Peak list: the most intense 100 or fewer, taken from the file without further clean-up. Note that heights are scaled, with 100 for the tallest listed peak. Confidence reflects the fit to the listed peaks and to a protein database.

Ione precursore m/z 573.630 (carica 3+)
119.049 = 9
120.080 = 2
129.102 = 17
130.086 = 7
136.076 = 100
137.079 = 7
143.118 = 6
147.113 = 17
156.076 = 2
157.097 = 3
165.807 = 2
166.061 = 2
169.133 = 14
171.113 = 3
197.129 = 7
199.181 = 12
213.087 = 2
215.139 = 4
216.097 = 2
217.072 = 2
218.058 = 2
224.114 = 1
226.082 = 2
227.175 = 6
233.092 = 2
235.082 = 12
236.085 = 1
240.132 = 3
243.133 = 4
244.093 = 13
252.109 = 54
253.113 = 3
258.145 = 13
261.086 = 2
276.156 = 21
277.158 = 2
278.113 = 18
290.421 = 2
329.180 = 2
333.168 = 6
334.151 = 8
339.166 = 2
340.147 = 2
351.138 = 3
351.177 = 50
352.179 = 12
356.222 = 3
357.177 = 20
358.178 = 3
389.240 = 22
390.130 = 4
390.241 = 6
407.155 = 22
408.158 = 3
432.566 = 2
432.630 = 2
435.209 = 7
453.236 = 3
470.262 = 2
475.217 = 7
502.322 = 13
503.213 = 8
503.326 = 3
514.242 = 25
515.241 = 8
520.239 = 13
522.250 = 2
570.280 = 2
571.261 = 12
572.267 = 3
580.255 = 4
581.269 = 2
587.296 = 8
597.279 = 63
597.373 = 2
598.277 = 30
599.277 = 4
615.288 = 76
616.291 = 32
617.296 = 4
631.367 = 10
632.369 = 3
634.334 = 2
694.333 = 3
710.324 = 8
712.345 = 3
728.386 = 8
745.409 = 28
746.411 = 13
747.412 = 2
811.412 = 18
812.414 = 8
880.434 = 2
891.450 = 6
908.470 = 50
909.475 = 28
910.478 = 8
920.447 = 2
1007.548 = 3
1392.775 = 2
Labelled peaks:
* 147.113 = y1
* 276.156 = y2
* 389.240 = y3
* 502.322 = y4
* 631.367 = y5
* 745.409 = y6
* 908.470 = y7
* 1007.548 = y8
* 252.109 = b2
* 351.177 = b3
* 514.242 = b4
* 615.288 = b5
* 712.345 = b6
* 811.412 = b7
* 129.102 = y1-18
* 130.086 = y1-17
* 258.145 = y2-18
* 728.386 = y6-17
* 891.450 = y7-17
* 235.082 = b2-17
* 333.168 = b3-18
* 334.151 = b3-17
* 597.279 = b5-18
* 694.333 = b6-18
* 224.114 = a2
* 587.296 = a5
* 169.133 = PV-28 internal
* 197.129 = PV internal
* 199.181 = LI-28 internal
* 215.139 = EL-28 internal
* 216.097 = NE-28 internal
* 226.082 = NE-18 internal
* 227.175 = LI internal
* 243.133 = EL internal
* 244.093 = NE internal
* 278.113 = YN internal
* 339.166 = NEL-18 internal
* 357.177 = NEL internal
* 407.155 = YNE internal
* 470.262 = NELI internal
* 520.239 = YNEL internal
* 136.076 = imm(Y)
* 137.079 = imm(Y) M+1
* 236.085 = b2-17 M+1
* 253.113 = b2 M+1
* 277.158 = y2 M+1
* 352.179 = b3 M+1
* 358.178 = NEL internal M+1
* 390.241 = y3 M+1
* 408.158 = YNE internal M+1
* 503.326 = y4 M+1
* 515.241 = b4 M+1
* 598.277 = b5-18 M+1
* 599.277 = b5-18 M+2
* 616.291 = b5 M+1
* 617.296 = b5 M+2
* 632.369 = y5 M+1
* 746.411 = y6 M+1
* 747.412 = y6 M+2
* 812.414 = b7 M+1
* 909.475 = y7 M+1
* 910.478 = y7 M+2
Interpretation: NHVYTPVYNELIEK
Confidence in the match: very strong, 99%
Modified residues: none | Calculated mass: 1717.8675 Da | Explained intensity: 88% | Cleavages seen: 12 of 13 | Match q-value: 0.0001 | Source protein: CAG pathogenicity island protein 12 (cagT, P97245) | Residues: 33-46 | Species: Helicobacter pylori

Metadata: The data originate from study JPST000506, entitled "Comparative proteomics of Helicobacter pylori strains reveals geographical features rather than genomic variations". Conditions of this sample: organism: Helicobacter pylori. The protease here was trypsin.